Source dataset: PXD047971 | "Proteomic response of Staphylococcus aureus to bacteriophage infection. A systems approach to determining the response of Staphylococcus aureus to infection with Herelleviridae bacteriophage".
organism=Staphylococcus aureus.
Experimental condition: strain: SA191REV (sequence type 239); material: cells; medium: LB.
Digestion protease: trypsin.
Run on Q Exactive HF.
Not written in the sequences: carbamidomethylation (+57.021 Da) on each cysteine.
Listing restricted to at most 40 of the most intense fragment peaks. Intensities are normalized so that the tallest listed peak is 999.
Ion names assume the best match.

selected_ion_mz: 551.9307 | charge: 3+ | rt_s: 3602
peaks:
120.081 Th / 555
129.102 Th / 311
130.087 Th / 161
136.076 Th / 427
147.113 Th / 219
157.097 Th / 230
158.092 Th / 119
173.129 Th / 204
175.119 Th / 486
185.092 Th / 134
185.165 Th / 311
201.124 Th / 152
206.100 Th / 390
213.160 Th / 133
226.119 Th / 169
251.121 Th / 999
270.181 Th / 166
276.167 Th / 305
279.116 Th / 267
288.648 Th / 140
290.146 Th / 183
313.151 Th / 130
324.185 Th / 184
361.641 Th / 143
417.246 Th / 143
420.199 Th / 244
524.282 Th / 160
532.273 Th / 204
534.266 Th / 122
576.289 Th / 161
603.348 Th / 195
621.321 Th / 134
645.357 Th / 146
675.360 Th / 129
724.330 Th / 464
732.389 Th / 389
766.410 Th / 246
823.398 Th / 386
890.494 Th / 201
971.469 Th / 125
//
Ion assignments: 175.12 -> y1 | 732.39 -> y6 | 157.10 -> a2 | 532.27 -> y4 | 290.15 -> y2 | 645.36 -> y5 | 185.09 -> b2 | 158.09 -> y1-NH3
Sequences that fit:
  SPDEEHNISLIEDR (0.90)
Formula: C68H108N20O28; Share of listed intensity explained: 19%; Cleavages seen: 6 of 13; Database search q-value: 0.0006; Precursor neutral mass: 1652.770 Da; Termini: one end was not made by the enzyme